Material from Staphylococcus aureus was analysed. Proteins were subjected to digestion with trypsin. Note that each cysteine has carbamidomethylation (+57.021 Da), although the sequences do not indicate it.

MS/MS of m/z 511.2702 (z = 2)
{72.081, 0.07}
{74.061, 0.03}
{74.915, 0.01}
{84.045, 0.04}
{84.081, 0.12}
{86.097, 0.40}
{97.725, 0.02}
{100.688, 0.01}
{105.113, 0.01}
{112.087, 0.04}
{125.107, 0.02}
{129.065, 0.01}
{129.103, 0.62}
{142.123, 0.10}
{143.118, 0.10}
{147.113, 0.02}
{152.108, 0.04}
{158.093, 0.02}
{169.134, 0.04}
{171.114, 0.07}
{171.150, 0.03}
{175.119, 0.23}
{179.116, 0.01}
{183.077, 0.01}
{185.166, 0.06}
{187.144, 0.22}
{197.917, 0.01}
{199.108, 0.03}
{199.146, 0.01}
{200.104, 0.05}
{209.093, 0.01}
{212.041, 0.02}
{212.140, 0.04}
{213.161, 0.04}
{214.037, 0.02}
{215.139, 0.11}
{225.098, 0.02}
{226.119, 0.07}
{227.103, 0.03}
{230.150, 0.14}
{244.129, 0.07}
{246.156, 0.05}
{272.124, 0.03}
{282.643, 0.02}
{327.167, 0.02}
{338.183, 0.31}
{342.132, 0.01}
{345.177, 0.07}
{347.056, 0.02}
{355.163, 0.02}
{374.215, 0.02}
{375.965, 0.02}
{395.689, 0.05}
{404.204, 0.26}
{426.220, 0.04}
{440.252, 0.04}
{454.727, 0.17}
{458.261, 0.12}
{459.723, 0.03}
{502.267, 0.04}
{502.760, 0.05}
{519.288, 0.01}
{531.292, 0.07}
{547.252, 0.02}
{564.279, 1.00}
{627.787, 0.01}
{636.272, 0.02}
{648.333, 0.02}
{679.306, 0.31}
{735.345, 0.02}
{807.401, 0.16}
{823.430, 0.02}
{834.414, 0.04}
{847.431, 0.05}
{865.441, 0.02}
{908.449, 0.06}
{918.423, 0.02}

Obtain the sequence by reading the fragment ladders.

Precursor record: m/z 511.2702 | charge 2+ | neutral mass 1020.526 Da.

y ladder, read from the C-terminal end, beginning with water plus a proton (19.018):
y1 175.119: +156.101 = R
y2 338.183: +163.064 = Y
y4 564.279: +226.096 = possibly E + P
y5 679.306: +115.027 = D
y6 807.401: +128.095 = K
y7 908.449: +101.048 = T
From the final y ion to the full peptide (MH+): 113.08 = L/I

b ladder, read from the N-terminal end, beginning with a proton (1.007):
b2 215.139: +214.132 = possibly L/I + T
b4 458.261: +243.122 = possibly D + K, or R + S

What the steps support is LTKD(226.096 Da)YR; they leave the rest open. Read L as L or I.

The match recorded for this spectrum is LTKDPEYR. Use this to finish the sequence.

226.096: PE, 226.095 by calculation
Its calculated mass is 1020.524 Da, and the precursor gives 1020.526.

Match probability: 99%
Peak annotations: 74.061 Imm-T; 84.045 Imm-E-H2O; 84.081 Imm-K-NH3; 86.097 Imm-L/I; 112.087 Imm-R-NH3; 158.093 y1-NH3; 175.119 y1; 187.144 a2; 199.108 int. PE-CO; 209.093 int. PE-H2O; 212.140 int. TK-H2O; 215.139 b2; 227.103 int. PE; 230.150 int. TK; 244.129 int. KD; 282.643 y4++; 327.167 int. TKD-H2O; 338.183 y2; 342.132 int. DPE; 345.177 int. TKD; 395.689 y6-NH3++; 404.204 y6++; 440.252 b4-H2O; 454.727 y7++; 458.261 b4; 502.267 precursor-H2O++; 502.760 precursor-NH3++; 547.252 y4-NH3; 564.279 y4; 679.306 y5; 807.401 y6; 908.449 y7